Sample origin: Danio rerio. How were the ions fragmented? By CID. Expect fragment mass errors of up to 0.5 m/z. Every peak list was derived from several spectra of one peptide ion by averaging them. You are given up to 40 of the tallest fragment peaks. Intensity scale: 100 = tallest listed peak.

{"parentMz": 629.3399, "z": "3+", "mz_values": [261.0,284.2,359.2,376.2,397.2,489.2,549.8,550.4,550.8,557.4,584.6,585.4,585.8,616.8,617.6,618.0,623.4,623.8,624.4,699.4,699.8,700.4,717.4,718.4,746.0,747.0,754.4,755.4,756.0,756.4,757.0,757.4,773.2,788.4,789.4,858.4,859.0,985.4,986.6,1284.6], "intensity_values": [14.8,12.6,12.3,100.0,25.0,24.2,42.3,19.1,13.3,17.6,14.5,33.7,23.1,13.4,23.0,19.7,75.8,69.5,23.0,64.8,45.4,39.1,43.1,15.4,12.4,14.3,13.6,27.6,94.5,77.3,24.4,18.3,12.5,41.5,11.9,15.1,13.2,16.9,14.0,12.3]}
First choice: VAIIC[Carbamidomethyl]GSGLGGLADLLDNK, probability 0.99
Molecular formula: C81H140N22O27S
Intensity explained: 57%
Order not shown by the fragments: V1-A2, G6-G11, N18-K19
What each peak is: 261.0 (y2), 376.2 (y3), 489.2 (y4), 717.4 (y6), 788.4 (y7), 858.4 (y17^2), 284.2 (b3), 397.2 (b4), 557.4 (b5), 985.4 (b11), 549.8 (b12^2), 585.4 (b13^2), 1284.6 (b14), 699.4 (b15^2), 756.0 (b16^2), 747.0 (b16-H2O^2), 359.2 (y6^2 or y3-NH3), 623.4 (prec-H2O^3), 718.4 (y6 M+1), 789.4 (y7 M+1)